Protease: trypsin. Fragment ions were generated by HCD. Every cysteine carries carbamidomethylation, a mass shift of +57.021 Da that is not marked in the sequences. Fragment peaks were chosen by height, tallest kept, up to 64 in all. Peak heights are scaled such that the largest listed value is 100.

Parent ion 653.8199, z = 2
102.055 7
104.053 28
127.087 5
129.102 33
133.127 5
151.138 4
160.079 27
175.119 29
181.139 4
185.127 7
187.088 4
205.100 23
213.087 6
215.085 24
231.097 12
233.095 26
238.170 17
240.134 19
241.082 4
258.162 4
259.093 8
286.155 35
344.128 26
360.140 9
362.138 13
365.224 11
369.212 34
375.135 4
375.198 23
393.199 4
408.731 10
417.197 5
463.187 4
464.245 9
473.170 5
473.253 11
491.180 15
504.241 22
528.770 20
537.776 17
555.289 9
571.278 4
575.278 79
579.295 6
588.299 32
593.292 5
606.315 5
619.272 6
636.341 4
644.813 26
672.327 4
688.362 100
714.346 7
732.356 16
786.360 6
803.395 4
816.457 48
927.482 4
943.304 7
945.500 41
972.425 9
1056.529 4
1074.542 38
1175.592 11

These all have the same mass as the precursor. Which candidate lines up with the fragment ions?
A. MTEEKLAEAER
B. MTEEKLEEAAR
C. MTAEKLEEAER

MTEEKLAEAER, option A.

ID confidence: 0.99
Peaks accounted for:
- 688.362: y6
- 575.278: y5
- 816.457: y7
- 945.500: y8
- 1074.542: y9
- 588.299: y10^2
- 175.119: y1
- 104.053: imm M
- 233.095: b2
- 344.128: b3-H2O
- 644.813: precursor-H2O^2
- 215.085: b2-H2O
- 205.100: a2
- 375.198: y3
- 504.241: y4
- 528.770: y9-H2O^2
- 537.776: y9^2
- 732.356: b6
- 491.180: b4
- 362.138: b3
- 231.097: internal TE
- 1175.592: y10
- 473.253: y8^2
- 408.731: y7^2
- 360.140: internal TEE
- 464.245: y8-H2O^2
- 259.093: internal EE
- 185.127: internal LA
- 714.346: b6-H2O
- 102.055: imm E
- 579.295: y10-H2O^2
- 213.087: internal TE-H2O
- 619.272: b5
- 473.170: b4-H2O
- 1056.529: y9-H2O
- 393.199: b7-H2O^2
- 803.395: b7
- 241.082: internal EE-H2O
- 463.187: a4
- 927.482: y8-H2O